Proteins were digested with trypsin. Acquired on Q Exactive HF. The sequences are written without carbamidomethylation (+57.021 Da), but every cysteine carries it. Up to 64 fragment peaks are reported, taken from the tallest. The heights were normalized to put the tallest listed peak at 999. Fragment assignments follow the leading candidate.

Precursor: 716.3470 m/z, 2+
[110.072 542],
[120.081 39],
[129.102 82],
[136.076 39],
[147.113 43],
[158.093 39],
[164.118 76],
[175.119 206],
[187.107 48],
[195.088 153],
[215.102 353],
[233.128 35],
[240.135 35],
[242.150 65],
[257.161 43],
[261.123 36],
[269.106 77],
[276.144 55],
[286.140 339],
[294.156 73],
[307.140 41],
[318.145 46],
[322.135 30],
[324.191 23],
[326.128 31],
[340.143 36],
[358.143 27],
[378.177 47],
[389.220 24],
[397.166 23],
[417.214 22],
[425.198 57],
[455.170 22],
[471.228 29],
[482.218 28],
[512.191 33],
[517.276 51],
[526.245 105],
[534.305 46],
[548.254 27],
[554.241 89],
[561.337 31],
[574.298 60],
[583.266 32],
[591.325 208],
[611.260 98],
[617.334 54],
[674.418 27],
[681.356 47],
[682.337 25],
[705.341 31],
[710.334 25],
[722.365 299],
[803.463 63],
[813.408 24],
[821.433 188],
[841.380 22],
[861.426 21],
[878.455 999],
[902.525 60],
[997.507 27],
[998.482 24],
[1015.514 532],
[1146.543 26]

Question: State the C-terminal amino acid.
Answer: Arginine (R).

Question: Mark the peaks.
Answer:
- 110.072: imm H
- 136.076: imm Y
- 158.093: y1-NH3
- 175.119: y1
- 187.107: a2
- 195.088: internal HG
- 215.102: b2
- 233.128: internal PY-CO
- 257.161: y2-NH3
- 261.123: internal PY
- 269.106: internal MH
- 286.140: b3
- 294.156: internal HGV
- 318.145: internal GPY
- 326.128: internal MHG
- 340.143: internal AMH
- 397.166: internal AMHG
- 417.214: internal GPYV
- 425.198: internal MHGV
- 455.170: internal DAMH
- 517.276: y4-NH3
- 526.245: a5
- 534.305: y4
- 554.241: b5
- 574.298: y5-NH3
- 583.266: a6
- 591.325: y5
- 611.260: b6
- 682.337: a7
- 705.341: y6-NH3
- 710.334: b7
- 722.365: y6
- 821.433: y7
- 861.426: y8-NH3
- 878.455: y8
- 998.482: y9-NH3
- 1015.514: y9

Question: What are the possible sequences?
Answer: VDAMHGVMGPYVR
Confidence in the match: 0.99

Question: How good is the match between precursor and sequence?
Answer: The error is -0.3 ppm relative to the theoretical m/z of 716.3472.

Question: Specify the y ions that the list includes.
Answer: y1, y4, y5, y6, y7, y8 and y9.

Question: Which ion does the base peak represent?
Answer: The peak at m/z 878.455 belongs to y8, i.e. the last 8 residues (GVMGPYVR), charge 1+.